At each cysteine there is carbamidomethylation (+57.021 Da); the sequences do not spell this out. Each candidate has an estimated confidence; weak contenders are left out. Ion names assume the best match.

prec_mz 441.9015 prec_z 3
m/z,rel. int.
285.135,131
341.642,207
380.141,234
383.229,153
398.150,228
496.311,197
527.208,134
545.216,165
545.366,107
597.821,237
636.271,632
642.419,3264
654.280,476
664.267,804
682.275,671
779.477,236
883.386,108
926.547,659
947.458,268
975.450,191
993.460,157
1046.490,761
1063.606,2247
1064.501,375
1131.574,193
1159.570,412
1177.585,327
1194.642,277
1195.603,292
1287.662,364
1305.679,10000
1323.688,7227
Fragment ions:
341.642 b5^2
380.141 b3-H2O
383.229 PK[hydroxyisobutyryl]A internal
398.150 b3
496.311 PK[hydroxyisobutyryl]AL internal
527.208 b4-H2O
545.216 b4
545.366 y4
597.821 y9^2
642.419 y5
654.280 a5
664.267 b5-H2O
682.275 b5
779.477 y6
926.547 y7
975.450 b7-H2O
993.460 b7
1046.490 b8-H2O
1063.606 y8
1064.501 b8
1159.570 b9-H2O
1177.585 b9
1194.642 y9
1323.688 precursor
Call: EMHFHPK[hydroxyisobutyryl]ALK
ID confidence: fairly high
Alternatives: none
Mods: hydroxyisobutyrylation on K7
Monoisotopic mass: 1322.6805 Da
Precursor mass error: +1.6 ppm
Matched intensity: 62%
Bond coverage: 9 of 9
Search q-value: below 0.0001
Observed mass: 1322.683 Da
Order not fixed by the main ion series: none

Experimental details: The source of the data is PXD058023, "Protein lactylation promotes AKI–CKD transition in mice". The sample material stems from Mus musculus. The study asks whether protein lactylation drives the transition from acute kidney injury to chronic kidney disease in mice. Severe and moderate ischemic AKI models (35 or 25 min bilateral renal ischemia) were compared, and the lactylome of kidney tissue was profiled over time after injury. Conditions of this sample: material: kidney. Digest: trypsin. For these measurements the instrument was timsTOF Pro. Multiply charged fragments may be listed at their singly charged m/z, since the data were charge-deconvoluted.